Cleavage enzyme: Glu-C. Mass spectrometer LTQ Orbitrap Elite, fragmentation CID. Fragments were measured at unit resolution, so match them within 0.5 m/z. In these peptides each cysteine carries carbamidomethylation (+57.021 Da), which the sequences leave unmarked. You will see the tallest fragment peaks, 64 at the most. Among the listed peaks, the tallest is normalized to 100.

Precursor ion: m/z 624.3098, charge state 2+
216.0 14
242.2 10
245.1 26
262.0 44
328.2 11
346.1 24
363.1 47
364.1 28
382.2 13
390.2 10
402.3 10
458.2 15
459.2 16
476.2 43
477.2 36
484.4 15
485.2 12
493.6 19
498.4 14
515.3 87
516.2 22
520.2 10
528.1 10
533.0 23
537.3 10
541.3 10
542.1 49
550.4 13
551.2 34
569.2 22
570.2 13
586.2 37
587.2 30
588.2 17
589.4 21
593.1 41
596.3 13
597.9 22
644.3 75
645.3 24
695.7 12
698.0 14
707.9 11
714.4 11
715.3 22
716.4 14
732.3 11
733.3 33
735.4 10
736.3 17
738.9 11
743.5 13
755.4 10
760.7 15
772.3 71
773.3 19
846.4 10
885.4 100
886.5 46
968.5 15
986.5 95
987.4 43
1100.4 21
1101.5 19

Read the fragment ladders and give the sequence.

From precursor m/z 624.3098 and charge 2+, the neutral mass comes to 1246.605 Da.

Here is the y series, read from the C-terminus and starting from water plus a proton (19.018):
y2 262.0: +243.0 = a gap, perhaps D + K/Q, or E + N, or G + W, or R + S
y3 363.1: +101.1 = T
y4 476.2: +113.1 = L/I
y6 733.3: +257.1 = a gap, perhaps A + W, or C(+57.02) + P, or E + K/Q, or R + T
y7 846.4: +113.1 = L/I
The last y ion falls 401.2 short of MH+, which corresponds to a gap, left open

From a start of one proton (1.007), the b ions read from the N-terminal end:
b2 216.0: +215.0 = a gap, perhaps K/Q + S, or N + T
b(n) 402.3: +186.3 = a gap, perhaps W, or A + D, or E + G, or S + V
b(n) 515.3: +113.0 = L/I
b(n) 644.3: +129.0 = E
b(n) 772.3: +128.0 = K/Q
b(n) 885.4: +113.1 = L/I
b(n) 986.5: +101.1 = T
b(n) 1100.4: +113.9 = N
The whole peptide (MH+ - H2O) lies 129.2 above the last b ion, matching E

Combined: [215.0 Da][186.3 Da]LE(K/Q)LTNE. These steps give only the mass of each gap. L stands for leucine or isoleucine, which have the same mass.

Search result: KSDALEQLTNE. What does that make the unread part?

215.0 Da is KS, whose residues add up to 215.127.
186.3 Da is DA, whose residues add up to 186.064.
Peptide mass: 1246.604 Da (calculated).

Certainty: 0.99
Annotated peaks: 262.0 is y2+ +NE, 363.1 is y3+ +T, 476.2 is y4+ +L, 733.3 is y6+ +EQ, 846.4 is y7+ +L, 216.0 is b2+ +KS, 402.3 is b4+ +DA, 515.3 is b5+ +L, 644.3 is b6+ +E, 772.3 is b7+ +Q, 885.4 is b8+ +L, 986.5 is b9+ +T, 1100.4 is b10+ +N, 245.1 is y2-NH3+, 346.1 is y3-NH3+, 458.2 is y4-H2O+, 715.3 is y6-H2O+, 968.5 is b9-H2O+, 516.2 is b5+ iso1, 645.3 is b6+ iso1, 716.4 is y6-H2O+ iso1, 773.3 is b7+ iso1, 886.5 is b8+ iso1, 987.4 is b9+ iso1